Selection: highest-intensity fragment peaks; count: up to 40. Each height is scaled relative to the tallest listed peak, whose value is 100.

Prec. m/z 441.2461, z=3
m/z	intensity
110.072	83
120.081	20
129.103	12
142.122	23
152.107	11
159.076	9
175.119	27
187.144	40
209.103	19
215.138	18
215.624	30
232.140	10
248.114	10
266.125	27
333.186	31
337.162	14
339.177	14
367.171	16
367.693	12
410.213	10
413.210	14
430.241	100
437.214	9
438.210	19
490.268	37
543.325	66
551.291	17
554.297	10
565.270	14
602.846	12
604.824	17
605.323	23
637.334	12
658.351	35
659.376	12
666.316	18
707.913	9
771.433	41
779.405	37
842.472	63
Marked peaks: 110.072 imm(H), 159.076 int. TG, 175.119 y1, 187.144 a2, 209.103 int. AH, 215.138 b2, 215.624 y4++, 232.140 y2, 266.125 int. GAH, 333.186 y3, 337.162 int. GAHA, 367.171 int. TGAH, 413.210 y4-NH3, 430.241 y4, 437.214 int. HALD, 490.268 y9++, 543.325 y5, 551.291 b6, 554.297 y11++, 604.824 y12++, 605.323 y12++ 13C, 658.351 y6, 771.433 y7, 779.405 b8, 842.472 y8
ID: LTGAHALDLPTGR
Conf.: 0.99
Close rivals: nothing close
Mods: none; Error: +1.1 ppm; Cleavages seen: 11 of 12; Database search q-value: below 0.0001; Neutral mass: 1320.716 Da; Order taken from the database: G3-A4

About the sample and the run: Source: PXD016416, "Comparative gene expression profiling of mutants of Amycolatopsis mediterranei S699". The analysed material came from Amycolatopsis mediterranei S699. Sample details: material: cells. The proteins were cleaved with trypsin. Data were collected on Q Exactive.